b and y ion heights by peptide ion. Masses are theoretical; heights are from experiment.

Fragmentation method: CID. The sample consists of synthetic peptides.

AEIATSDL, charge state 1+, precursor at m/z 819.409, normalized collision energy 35
<pre>
247.1288 ... 30 = y2
314.1711 ... 110 = b3
334.1609 ... 30 = y3
385.2082 ... 180 = b4
435.2086 ... 220 = y4
486.2558 ... 350 = b5
506.2457 ... 300 = y5
573.2878 ... 280 = b6
619.3297 ... 370 = y6
688.3148 ... 999 = b7
</pre>

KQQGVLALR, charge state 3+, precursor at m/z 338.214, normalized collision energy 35
<pre>
175.1190 ... 40 = y1
180.1237 ... 70 = y3(2+)
221.6241 ... 30 = b4(2+)
236.6657 ... 579 = y4(2+)
257.1608 ... 919 = b2
271.1583 ... 559 = b5(2+)
286.2000 ... 70 = y5(2+)
288.2030 ... 250 = y2
314.7107 ... 40 = y6(2+)
327.7003 ... 400 = b6(2+)
359.2401 ... 699 = y3
363.2189 ... 200 = b7(2+)
378.7400 ... 20 = y7(2+)
385.2194 ... 20 = b3
419.7609 ... 30 = b8(2+)
442.2408 ... 290 = b4
442.7693 ... 70 = y8(2+)
472.3242 ... 999 = y4
541.3093 ... 430 = b5
654.3933 ... 40 = b6
</pre>

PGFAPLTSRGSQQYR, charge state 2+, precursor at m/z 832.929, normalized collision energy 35
<pre>
302.1499 ... 595 = b3
338.1823 ... 85 = y2
373.1870 ... 425 = b4
466.2408 ... 106 = y3
470.2398 ... 85 = b5
491.2467 ... 64 = y8(2+)
536.2827 ... 42 = b11(2+)
541.7705 ... 64 = y9(2+)
583.3239 ... 128 = b6
594.2994 ... 128 = y4
598.3126 ... 64 = y10(2+)
600.3120 ... 64 = b12(2+)
646.8389 ... 914 = y11(2+)
664.3413 ... 149 = b13(2+)
681.3315 ... 170 = y5
682.3575 ... 510 = y12(2+)
684.3715 ... 64 = b7
738.3529 ... 999 = y6
745.8730 ... 149 = b14(2+)
755.8917 ... 425 = y13(2+)
771.4036 ... 106 = b8
784.4024 ... 361 = y14(2+)
894.4540 ... 64 = y7
927.5047 ... 468 = b9
981.4861 ... 85 = y8
984.5261 ... 106 = b10
1071.5582 ... 106 = b11
1082.5337 ... 64 = y9
1195.6178 ... 64 = y10
1199.6167 ... 191 = b12
1292.6705 ... 106 = y11
1327.6753 ... 213 = b13
1363.7076 ... 42 = y12
1490.7386 ... 553 = b14
1510.7761 ... 64 = y13
</pre>

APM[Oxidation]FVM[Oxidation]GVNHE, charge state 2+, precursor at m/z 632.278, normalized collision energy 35
<pre>
285.1194 ... 49 = y2
316.1326 ... 33 = b3
399.1623 ... 147 = y3
401.1816 ... 16 = y7(2+)
463.2010 ... 115 = b4
474.7158 ... 33 = y8(2+)
498.2307 ... 82 = y4
548.2335 ... 213 = y9(2+)
555.2521 ... 360 = y5
558.7519 ... 229 = b10(2+)
562.2694 ... 147 = b5
596.7599 ... 901 = y10(2+)
702.2875 ... 377 = y6
709.3048 ... 999 = b6
766.3262 ... 33 = b7
801.3560 ... 262 = y7
865.3947 ... 115 = b8
948.4244 ... 311 = y8
979.4376 ... 65 = b9
1095.4598 ... 115 = y9
</pre>

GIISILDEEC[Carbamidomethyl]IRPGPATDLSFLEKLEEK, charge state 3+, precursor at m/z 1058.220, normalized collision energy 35
<pre>
371.2289 ... 20 = b4
405.1980 ... 20 = y3
484.3130 ... 20 = b5
518.2820 ... 30 = y4
561.8057 ... 10 = y9(2+)
597.3970 ... 20 = b6
618.3477 ... 50 = y10(2+)
646.3770 ... 40 = y5
675.8612 ... 20 = y11(2+)
700.3661 ... 20 = b12(2+)
712.4240 ... 20 = b7
726.3850 ... 20 = y12(2+)
761.9036 ... 10 = y13(2+)
775.4196 ... 40 = y6
777.4033 ... 10 = b14(2+)
810.4300 ... 50 = y14(2+)
838.9407 ... 30 = y15(2+)
841.4666 ... 40 = b8
861.4482 ... 10 = b16(2+)
887.4671 ... 360 = y16(2+)
888.5037 ... 130 = y7
911.9720 ... 30 = b17(2+)
965.5176 ... 450 = y17(2+)
969.4855 ... 40 = b18(2+)
970.5092 ... 60 = b9
1022.0597 ... 200 = y18(2+)
1026.0275 ... 60 = b19(2+)
1035.5721 ... 90 = y8
1102.0750 ... 260 = y19(2+)
1122.6041 ... 60 = y9
1130.5398 ... 40 = b10
1143.0778 ... 20 = b21(2+)
1166.5963 ... 220 = y20(2+)
1199.6198 ... 40 = b22(2+)
1231.1176 ... 360 = y21(2+)
1235.6882 ... 110 = y10
1243.6239 ... 30 = b11
1264.1411 ... 40 = b23(2+)
1288.6311 ... 749 = y22(2+)
1328.1886 ... 30 = b24(2+)
1345.1731 ... 999 = y23(2+)
1350.7151 ... 30 = y11
1384.7306 ... 30 = b25(2+)
1399.7250 ... 210 = b12
1401.7151 ... 250 = y24(2+)
1445.2312 ... 390 = y25(2+)
1449.2518 ... 50 = b26(2+)
1451.7628 ... 30 = y12
1501.7732 ... 90 = y26(2+)
1513.7732 ... 50 = b27(2+)
1522.7999 ... 30 = y13
1553.7992 ... 20 = b14
1619.8527 ... 10 = y14
1676.8741 ... 10 = y15
1773.9269 ... 60 = y16
</pre>

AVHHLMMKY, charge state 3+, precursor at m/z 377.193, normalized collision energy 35
<pre>
171.1128 ... 70 = b2
182.0812 ... 60 = y1
279.6610 ... 30 = b5(2+)
308.1717 ... 20 = b3
310.1761 ... 10 = y2
343.1742 ... 50 = y5(2+)
345.1812 ... 30 = b6(2+)
411.7037 ... 50 = y6(2+)
441.2166 ... 50 = y3
445.2306 ... 50 = b4
474.7490 ... 40 = b8(2+)
480.2331 ... 999 = y7(2+)
529.7673 ... 70 = y8(2+)
558.3147 ... 10 = b5
572.2571 ... 60 = y4
685.3412 ... 20 = y5
820.3957 ... 10 = b7
</pre>

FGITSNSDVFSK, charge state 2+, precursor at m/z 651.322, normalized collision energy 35
<pre>
205.0972 ... 40 = b2
234.1448 ... 60 = y2
318.1812 ... 110 = b3
381.2133 ... 180 = y3
419.2289 ... 110 = b4
442.2114 ... 20 = y8(2+)
480.2816 ... 100 = y4
492.7353 ... 40 = y9(2+)
506.2609 ... 40 = b5
549.2773 ... 140 = y10(2+)
577.7880 ... 30 = y11(2+)
595.3086 ... 100 = y5
620.3038 ... 130 = b6
682.3406 ... 200 = y6
707.3359 ... 20 = b7
796.3835 ... 310 = y7
822.3629 ... 70 = b8
883.4156 ... 659 = y8
921.4312 ... 110 = b9
984.4633 ... 999 = y9
1068.4996 ... 60 = b10
1097.5474 ... 60 = y10
1154.5688 ... 70 = y11
1155.5317 ... 70 = b11
</pre>

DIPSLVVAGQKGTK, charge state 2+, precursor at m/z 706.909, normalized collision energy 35
<pre>
305.1819 ... 10 = y3
500.8111 ... 10 = y10(2+)
526.2871 ... 10 = b5
592.8535 ... 999 = y12(2+)
618.3569 ... 90 = y6
625.3555 ... 30 = b6
649.3956 ... 100 = y13(2+)
689.3940 ... 110 = y7
724.4240 ... 10 = b7
788.4625 ... 130 = y8
795.4611 ... 20 = b8
887.5309 ... 100 = y9
1000.6149 ... 20 = y10
1087.6470 ... 20 = y11
1184.6997 ... 50 = y12
</pre>